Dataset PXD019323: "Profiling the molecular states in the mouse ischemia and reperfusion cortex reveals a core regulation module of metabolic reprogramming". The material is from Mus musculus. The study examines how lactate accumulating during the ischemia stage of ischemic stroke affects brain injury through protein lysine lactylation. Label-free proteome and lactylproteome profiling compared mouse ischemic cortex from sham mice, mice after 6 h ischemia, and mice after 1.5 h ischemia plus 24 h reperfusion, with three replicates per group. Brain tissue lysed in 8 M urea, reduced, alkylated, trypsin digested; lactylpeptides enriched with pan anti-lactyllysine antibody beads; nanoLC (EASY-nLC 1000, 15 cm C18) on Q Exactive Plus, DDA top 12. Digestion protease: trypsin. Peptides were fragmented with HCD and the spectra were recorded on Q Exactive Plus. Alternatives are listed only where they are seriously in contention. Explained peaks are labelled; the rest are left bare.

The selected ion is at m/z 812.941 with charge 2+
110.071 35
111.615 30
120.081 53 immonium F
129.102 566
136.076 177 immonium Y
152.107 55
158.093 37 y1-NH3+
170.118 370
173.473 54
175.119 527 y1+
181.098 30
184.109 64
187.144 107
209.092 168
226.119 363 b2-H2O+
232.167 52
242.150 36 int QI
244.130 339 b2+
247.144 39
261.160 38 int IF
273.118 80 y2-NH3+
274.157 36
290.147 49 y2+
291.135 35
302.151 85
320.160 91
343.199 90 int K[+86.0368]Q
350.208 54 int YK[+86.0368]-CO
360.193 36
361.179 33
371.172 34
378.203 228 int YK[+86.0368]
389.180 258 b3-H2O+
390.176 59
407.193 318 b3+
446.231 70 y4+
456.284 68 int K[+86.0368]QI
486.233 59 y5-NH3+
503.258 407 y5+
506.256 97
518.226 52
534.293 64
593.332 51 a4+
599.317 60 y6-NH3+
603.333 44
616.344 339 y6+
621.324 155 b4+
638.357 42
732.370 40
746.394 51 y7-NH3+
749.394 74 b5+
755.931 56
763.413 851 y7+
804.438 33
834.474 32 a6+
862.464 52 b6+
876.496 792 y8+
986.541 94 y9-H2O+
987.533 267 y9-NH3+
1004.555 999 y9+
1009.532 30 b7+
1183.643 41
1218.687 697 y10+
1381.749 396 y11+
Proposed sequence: DKYK[+86.0368]QIFLGGVDR
Reliability: 90%
Mods: hydroxyisobutyrylation on K4
Theoretical neutral mass: 1623.8621 Da
Explained intensity: 77%
Bonds covered: 10 of 12
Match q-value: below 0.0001
Neutral mass: 1623.867 Da
Residues the ladder does not order: D1-K2, G10-V11